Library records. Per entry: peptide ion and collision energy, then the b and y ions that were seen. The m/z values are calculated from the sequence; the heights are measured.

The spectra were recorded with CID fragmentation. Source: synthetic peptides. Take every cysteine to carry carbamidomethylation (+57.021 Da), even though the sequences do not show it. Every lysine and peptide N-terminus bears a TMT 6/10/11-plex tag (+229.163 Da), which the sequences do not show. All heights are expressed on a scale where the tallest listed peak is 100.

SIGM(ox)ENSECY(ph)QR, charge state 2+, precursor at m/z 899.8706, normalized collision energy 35
303.178 5 y2+
317.202 46 b1+
430.286 62 b2+
487.308 32 b3+
518.681 1 y7++
546.207 19 y3+
634.343 20 b4+
656.720 1 y9++
685.231 3 y10++
706.238 92 y4+
741.773 4 y11++
763.386 60 b5+
835.280 24 y5+
877.429 60 b6+
922.312 59 y6+
964.461 18 b7+
1036.355 100 y7+
1093.503 71 b8+
1165.398 15 y8+
1253.534 24 b9+
1312.433 13 y9+
1369.455 53 y10+
1482.539 27 y11+
1496.564 11 b10+
1624.622 25 b11+

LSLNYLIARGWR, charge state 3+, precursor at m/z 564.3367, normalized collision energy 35
175.119 14 y1+
287.664 2 y4++
323.183 4 y5++
343.254 11 b1+
361.198 4 y2+
379.725 6 y6++
418.220 38 y3+
430.286 16 b2+
436.267 7 y7++
517.798 9 y8++
543.370 33 b3+
574.321 3 y4+
631.362 14 y10++
637.395 30 b9++
645.358 16 y5+
657.413 100 b4+
665.906 27 b10++
674.878 72 y11++
758.442 50 y6+
820.477 71 b5+
871.526 3 y7+
933.561 29 b6+
1034.589 1 y8+
1046.645 5 b7+
1117.682 2 b8+
1148.632 1 y9+

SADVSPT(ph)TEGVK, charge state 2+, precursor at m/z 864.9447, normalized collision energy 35
317.202 6 b1+
376.276 34 y1+
388.239 7 b2+
472.239 2 y6++
475.344 11 y2+
503.266 100 b3+
532.366 48 y3+
602.335 44 b4+
661.408 26 y4+
671.329 9 y10++
689.367 68 b5+
762.456 91 y5+
786.419 16 b6+
943.470 22 y6+
967.434 4 b7+
1040.523 22 y7+
1068.481 2 b8+
1127.555 16 y8+
1197.524 16 b9+
1226.623 31 y9+
1254.545 11 b10+
1341.650 2 y10+
1353.614 16 b11+
1412.687 3 y11+

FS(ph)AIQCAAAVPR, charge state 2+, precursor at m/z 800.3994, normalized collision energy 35
272.172 25 y2+
371.240 10 y3+
377.239 31 b1+
442.277 16 y4+
513.314 25 y5+
544.237 21 b2+
584.352 14 y6+
612.284 22 y11++
615.274 10 b3+
728.358 45 b4+
744.382 89 y7+
856.417 18 b5+
872.441 45 y8+
985.525 26 y9+
1016.447 5 b6+
1056.562 100 y10+
1087.484 10 b7+
1158.522 14 b8+
1223.560 14 y11+
1229.559 20 b9+
1328.627 37 b10+
1425.680 10 b11+

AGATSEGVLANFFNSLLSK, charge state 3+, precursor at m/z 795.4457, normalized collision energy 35
301.207 1 b1+
376.276 78 y1+
429.266 3 b3+
445.779 4 y6++
463.308 100 y2+
530.314 3 b4+
576.392 64 y3+
592.847 5 y8++
617.346 4 b5+
649.869 5 y9++
685.388 3 y10++
689.476 17 y4+
741.930 6 y11++
746.388 9 b6+
776.508 23 y5+
803.410 4 b7+
819.974 2 y13++
884.496 3 y14++
890.551 17 y6+
902.478 23 b8+
978.536 2 y16++
1015.562 14 b9+
1037.619 17 y7+
1086.599 20 b10+
1184.688 4 y8+
1200.642 6 b11+
1298.731 4 y9+
1347.711 9 b12+
1369.768 3 y10+
1494.779 2 b13+
1608.822 1 b14+

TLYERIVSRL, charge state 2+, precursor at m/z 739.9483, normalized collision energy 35
331.218 2 b1+
444.302 3 b2+
474.303 1 y4+
552.834 2 b7++
574.843 2 y9++
587.388 3 y5+
596.350 3 b8++
607.365 6 b3+
674.401 100 b9++
892.509 2 b5+
1104.661 1 b7+
1191.693 2 b8+

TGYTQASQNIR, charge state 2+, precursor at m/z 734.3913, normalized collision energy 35
288.203 10 y2+
331.218 40 b1+
344.690 4 y6++
388.239 32 b2+
402.246 12 y3+
530.305 16 y4+
551.303 76 b3+
569.286 4 y10++
617.337 42 y5+
652.350 50 b4+
688.374 48 y6+
780.409 76 b5+
816.432 40 y7+
851.446 84 b6+
917.480 78 y8+
938.478 48 b7+
1066.537 36 b8+
1080.543 28 y9+
1137.565 100 y10+
1180.580 50 b9+
1293.664 56 b10+

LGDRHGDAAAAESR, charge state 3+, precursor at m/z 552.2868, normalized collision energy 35
175.119 3 y1+
262.151 58 y2+
336.206 9 b4++
343.254 4 b1+
391.194 2 y3+
400.276 2 b2+
404.735 2 b5++
424.199 1 y9++
433.246 4 b6++
462.231 4 y4+
490.759 63 b7++
492.728 8 y10++
515.303 29 b3+
526.278 8 b8++
533.268 8 y5+
561.796 6 b9++
570.779 15 y11++
597.315 13 b10++
604.305 6 y6+
628.292 1 y12++
632.833 22 b11++
656.803 4 y13++
671.404 5 b4+
675.342 54 y7+
697.355 100 b12++
740.871 11 b13++
790.369 3 y8+
847.390 7 y9+
984.449 6 y10+

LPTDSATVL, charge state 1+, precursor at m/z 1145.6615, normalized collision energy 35
343.254 9 b1+
541.355 4 b3+
656.382 100 b4+
743.414 14 b5+
803.415 24 y8+
814.451 29 b6+
915.498 54 b7+
1014.567 95 b8+

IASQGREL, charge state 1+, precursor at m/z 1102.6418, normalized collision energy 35
343.254 13 b1+
414.291 25 b2+
417.246 3 y3+
474.267 7 y4+
501.323 15 b3+
602.326 7 y5+
629.382 32 b4+
686.403 21 b5+
689.358 15 y6+
760.395 16 y7+
842.505 84 b6+
971.547 100 b7+

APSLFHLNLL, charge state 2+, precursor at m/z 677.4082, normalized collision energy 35
301.207 2 b1+
441.755 27 b6++
478.782 1 y8++
498.297 21 b7++
555.319 89 b8++
598.376 12 b4+
609.372 4 y5+
611.861 100 b9++
745.445 17 b5+
756.440 1 y6+
882.503 7 b6+
995.588 4 b7+
1053.609 2 y9+

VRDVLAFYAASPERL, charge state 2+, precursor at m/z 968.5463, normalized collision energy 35
288.203 3 y2+
329.239 3 b1+
372.206 1 y7++
417.246 2 y3+
453.738 3 y8++
485.340 9 b2+
514.298 3 y4+
515.816 5 b7++
527.272 2 y9++
562.790 2 y10++
597.348 7 b8++
600.367 17 b3+
601.330 10 y5+
619.332 4 y11++
632.866 8 b9++
668.385 22 b10++
672.367 11 y6+
699.435 7 b4+
711.901 6 b11++
726.380 4 y13++
743.405 12 y7+
760.427 7 b12++
804.431 8 y14++
812.519 11 b5+
824.948 10 b13++
883.556 15 b6+
902.999 100 b14++
906.468 17 y8+
1030.625 10 b7+
1053.536 7 y9+
1124.573 11 y10+
1193.688 10 b8+
1237.658 10 y11+
1264.725 16 b9+
1335.762 12 b10+
1336.726 39 y12+
1422.794 19 b11+
1451.753 13 y13+
1519.847 1 b12+
1607.854 2 y14+
1648.890 13 b13+